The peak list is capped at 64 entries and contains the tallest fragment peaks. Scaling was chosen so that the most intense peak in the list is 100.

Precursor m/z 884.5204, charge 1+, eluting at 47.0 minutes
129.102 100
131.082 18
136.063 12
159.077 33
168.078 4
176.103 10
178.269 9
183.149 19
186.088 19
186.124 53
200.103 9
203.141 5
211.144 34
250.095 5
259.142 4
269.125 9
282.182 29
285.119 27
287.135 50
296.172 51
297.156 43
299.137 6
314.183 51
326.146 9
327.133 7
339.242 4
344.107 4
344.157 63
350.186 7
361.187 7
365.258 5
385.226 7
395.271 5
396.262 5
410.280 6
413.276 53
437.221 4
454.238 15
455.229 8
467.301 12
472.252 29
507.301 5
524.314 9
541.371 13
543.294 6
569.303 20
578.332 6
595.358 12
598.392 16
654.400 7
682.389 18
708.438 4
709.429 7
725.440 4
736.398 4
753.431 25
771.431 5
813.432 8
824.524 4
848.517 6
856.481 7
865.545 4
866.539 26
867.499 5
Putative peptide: SAQGKPLAL [99%]
Chemical formula: C39H69N11O12
Precursor mass error: +0.5 ppm
Matched intensity: 46%
Bond coverage: 7 of 8
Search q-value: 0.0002
Source protein: Ran GTPase-activating protein 1 (RANGAP1, P46060)
Peaks accounted for:
- 203.141: y2
- 413.276: y4
- 541.371: y5
- 598.392: y6
- 159.077: b2
- 287.135: b3
- 344.157: b4
- 472.252: b5
- 569.303: b6
- 682.389: b7
- 753.431: b8
- 709.429: y7-NH3
- 326.146: b4-H2O
- 327.133: b4-NH3
- 454.238: b5-H2O
- 455.229: b5-NH3
- 736.398: b8-NH3
- 131.082: a2
- 259.142: a3
- 867.499: prec-NH3
- 282.182: int(PLA)
- 314.183: int(QGK)
- 339.242: int(KPL)
- 396.262: int(GKPL)

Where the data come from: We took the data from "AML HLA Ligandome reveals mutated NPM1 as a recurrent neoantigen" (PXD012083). Origin (species): Homo sapiens. Experimental condition: clinical group: acute myeloid leukemia; extract: HLA-bound peptides (immunoprecipitation). Enzyme: none (no digestion step). How were the ions fragmented? By HCD.